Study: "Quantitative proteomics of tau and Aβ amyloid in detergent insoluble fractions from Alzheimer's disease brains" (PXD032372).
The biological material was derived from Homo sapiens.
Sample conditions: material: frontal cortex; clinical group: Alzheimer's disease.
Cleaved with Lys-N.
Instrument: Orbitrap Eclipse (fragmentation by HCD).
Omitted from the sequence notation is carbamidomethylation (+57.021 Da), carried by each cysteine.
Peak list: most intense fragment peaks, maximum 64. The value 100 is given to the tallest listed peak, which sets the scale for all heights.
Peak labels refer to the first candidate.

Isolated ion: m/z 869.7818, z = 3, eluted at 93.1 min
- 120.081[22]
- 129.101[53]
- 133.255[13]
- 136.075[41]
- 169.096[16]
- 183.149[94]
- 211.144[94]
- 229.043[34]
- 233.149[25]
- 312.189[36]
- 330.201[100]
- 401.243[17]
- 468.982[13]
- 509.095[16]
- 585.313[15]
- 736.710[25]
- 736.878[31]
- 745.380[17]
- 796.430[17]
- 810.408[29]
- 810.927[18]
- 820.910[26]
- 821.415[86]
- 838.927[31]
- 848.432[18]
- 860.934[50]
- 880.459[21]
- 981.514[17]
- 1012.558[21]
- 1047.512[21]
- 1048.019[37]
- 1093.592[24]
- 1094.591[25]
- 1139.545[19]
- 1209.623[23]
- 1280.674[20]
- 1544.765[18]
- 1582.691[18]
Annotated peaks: 233.15 y2 +LT, 330.20 y3 +P, 401.24 y4 +A, 585.31 b5, 1012.56 b9, 880.46 b15^2, 1047.51 b18^2 +YGN, 312.19 y3-H2O, 136.08 imm(Y), 1048.02 b18^2 M+1
Leading candidate: KDIEVLEGKPIYVDCYGNLAPLT
Confidence: 0.90
Molecular formula: C118H187N27O37S; Monoisotopic mass: 2606.3302 Da; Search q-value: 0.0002; Taxon: Homo sapiens